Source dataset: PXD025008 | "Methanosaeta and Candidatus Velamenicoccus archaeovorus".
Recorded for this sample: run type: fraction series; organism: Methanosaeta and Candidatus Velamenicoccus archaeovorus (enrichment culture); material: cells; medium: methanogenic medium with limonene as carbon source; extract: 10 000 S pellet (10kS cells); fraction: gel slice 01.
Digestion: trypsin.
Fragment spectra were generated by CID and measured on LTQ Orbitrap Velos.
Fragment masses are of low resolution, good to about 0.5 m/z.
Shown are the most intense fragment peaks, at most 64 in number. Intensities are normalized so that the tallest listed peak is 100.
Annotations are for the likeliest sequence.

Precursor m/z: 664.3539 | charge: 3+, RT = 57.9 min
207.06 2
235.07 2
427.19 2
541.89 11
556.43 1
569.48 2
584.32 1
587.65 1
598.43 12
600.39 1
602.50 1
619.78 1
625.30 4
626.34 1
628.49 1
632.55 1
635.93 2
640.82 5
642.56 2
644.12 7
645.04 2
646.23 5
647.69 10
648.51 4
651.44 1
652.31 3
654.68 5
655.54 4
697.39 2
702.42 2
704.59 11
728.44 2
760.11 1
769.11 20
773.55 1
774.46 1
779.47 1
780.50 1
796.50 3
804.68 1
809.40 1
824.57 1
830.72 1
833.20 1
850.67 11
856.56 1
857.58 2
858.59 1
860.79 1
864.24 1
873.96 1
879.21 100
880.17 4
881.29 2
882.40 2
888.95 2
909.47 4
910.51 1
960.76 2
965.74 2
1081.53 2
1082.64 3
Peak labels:
879.21,y15^2
769.11,y13^2
598.43,y10^2
541.89,y9^2
704.59,y12^2
850.67,y14^2 or b15-18^2
647.69,y11^2
640.82,y16^3
909.47,b8
796.50,b7
1082.64,y9
960.76,y16^2
910.51,b8 isotope
Sequences that fit: {"AYGYELVLPEKPDEIVR": "firm"}
Formula: C92H143N21O28 | Intensity explained: 67% | Bond coverage: 7 of 16 | Neutral mass: 1990.040 Da | Stretches of unproven order: G3-Y4, P9-R17